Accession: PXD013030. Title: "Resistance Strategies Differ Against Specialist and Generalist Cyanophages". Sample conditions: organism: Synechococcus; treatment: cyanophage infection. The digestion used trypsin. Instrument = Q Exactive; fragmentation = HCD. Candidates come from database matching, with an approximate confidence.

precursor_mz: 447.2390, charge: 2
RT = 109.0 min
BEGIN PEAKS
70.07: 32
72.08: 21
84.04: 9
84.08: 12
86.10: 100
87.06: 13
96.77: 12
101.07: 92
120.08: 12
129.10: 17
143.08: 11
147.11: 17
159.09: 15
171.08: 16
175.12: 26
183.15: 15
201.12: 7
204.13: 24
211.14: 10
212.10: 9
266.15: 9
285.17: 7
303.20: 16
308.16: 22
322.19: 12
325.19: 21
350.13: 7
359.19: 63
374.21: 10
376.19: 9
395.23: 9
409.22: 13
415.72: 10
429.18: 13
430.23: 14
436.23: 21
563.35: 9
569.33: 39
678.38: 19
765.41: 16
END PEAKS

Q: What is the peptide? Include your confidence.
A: (cam)-ASDFLVGK (good, 85%); else none of these (speculative, 15%)

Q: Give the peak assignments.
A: 72.08 (immonium V); 84.08 (immonium K-NH3); 86.10 (immonium L/I); 101.07 (a1); 120.08 (immonium F); 129.10 (y1-H2O); 147.11 (y1); 204.13 (y2); 303.20 (y3); 350.13 (int. SDF); 376.19 (int. DFL); 563.35 (y5); 678.38 (y6); 765.41 (y7)

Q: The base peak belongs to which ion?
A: The annotation at m/z 86.10 is immonium L/I, which stands for the immonium ion of leucine or isoleucine.